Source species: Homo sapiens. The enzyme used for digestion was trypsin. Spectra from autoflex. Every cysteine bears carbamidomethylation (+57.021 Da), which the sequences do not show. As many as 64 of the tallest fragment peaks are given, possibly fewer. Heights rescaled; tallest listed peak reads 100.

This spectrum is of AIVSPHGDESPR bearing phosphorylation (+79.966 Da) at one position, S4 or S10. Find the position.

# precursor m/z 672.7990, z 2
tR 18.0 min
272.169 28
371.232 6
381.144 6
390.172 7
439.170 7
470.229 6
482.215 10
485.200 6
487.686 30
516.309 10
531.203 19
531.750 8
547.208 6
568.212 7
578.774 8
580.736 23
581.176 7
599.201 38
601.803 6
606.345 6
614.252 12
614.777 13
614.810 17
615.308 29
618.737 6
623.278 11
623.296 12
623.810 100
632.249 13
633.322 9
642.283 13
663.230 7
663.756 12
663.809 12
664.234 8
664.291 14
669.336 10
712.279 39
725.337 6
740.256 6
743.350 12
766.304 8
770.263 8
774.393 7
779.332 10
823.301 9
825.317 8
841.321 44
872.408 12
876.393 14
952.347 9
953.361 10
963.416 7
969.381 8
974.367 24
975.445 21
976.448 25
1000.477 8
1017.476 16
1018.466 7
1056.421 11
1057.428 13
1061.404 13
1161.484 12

Fits S10, not S4: y3+ at 439.170, y8++ at 487.686 and y8+ at 974.367. Localized to S10: AIVSPHGDES[Phospho]PR.

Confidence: very high
What each peak is: 623.81 -> p-H3PO4++, 487.69 -> y8++, 272.17 -> y2+, 976.45 -> b10-H3PO4+ M+1, 974.37 -> y8+, 580.74 -> y10++, 975.45 -> b10-H3PO4+, 531.20 -> y9++, 876.39 -> y8-H3PO4+, 664.29 -> p-NH3++, 642.28 -> y6-H3PO4+, 1061.40 -> y9+, 779.33 -> y7-H3PO4+, 482.22 -> y9-H3PO4++, 531.75 -> y10-H3PO4++, 439.17 -> y3+, 963.42 -> y9-H3PO4+, 390.17 -> y7-H3PO4++, 568.21 -> y4+, 740.26 -> y6+, 371.23 -> b4+, 470.23 -> y4-H3PO4+